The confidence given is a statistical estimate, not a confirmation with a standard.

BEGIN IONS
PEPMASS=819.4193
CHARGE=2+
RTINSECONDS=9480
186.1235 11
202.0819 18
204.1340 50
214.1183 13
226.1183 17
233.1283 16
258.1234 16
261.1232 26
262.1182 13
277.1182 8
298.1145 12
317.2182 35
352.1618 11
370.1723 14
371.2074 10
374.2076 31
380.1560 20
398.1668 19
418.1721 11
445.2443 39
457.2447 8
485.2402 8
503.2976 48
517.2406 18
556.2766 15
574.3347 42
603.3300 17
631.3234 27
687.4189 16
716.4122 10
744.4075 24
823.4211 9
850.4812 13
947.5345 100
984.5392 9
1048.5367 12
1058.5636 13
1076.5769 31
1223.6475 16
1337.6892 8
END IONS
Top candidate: VGGSNFEPYIAWLGK (prob. 0.99)
Modified residues: none | Explained intensity: 77% | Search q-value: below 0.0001 | Protein match: Uncharacterized protein (CT0397, Q8KFD0) | Residues whose order the peaks leave open: V1-G3, G14-K15
Interpreted peaks: 186.1235 = a3; 202.0819 = internal-SN; 204.1340 = y2; 214.1183 = b3; 233.1283 = internal-PY-CO; 258.1234 = internal-AW; 261.1232 = internal-PY; 262.1182 = internal-NF; 277.1182 = internal-FE; 317.2182 = y3; 371.2074 = internal-IAW; 374.2076 = internal-PYI; 398.1668 = b5-NH3; 445.2443 = internal-PYIA; 503.2976 = y4; 574.3347 = y5; 631.3234 = internal-PYIAW; 687.4189 = y6; 744.4075 = internal-PYIAWL; 850.4812 = y7; 947.5345 = y8; 1058.5636 = y9-H2O; 1076.5769 = y9; 1223.6475 = y10; 1337.6892 = y11

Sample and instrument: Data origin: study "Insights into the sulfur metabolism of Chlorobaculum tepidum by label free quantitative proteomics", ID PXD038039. Sample origin: Chlorobaculum tepidum TLS. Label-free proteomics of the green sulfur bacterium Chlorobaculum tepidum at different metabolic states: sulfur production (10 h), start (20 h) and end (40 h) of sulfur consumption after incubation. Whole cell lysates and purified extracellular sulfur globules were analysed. Recorded for this sample: material: whole cell lysate; time: 20 hours post incubation. Digestion: trypsin. The peptide ions were fragmented by HCD.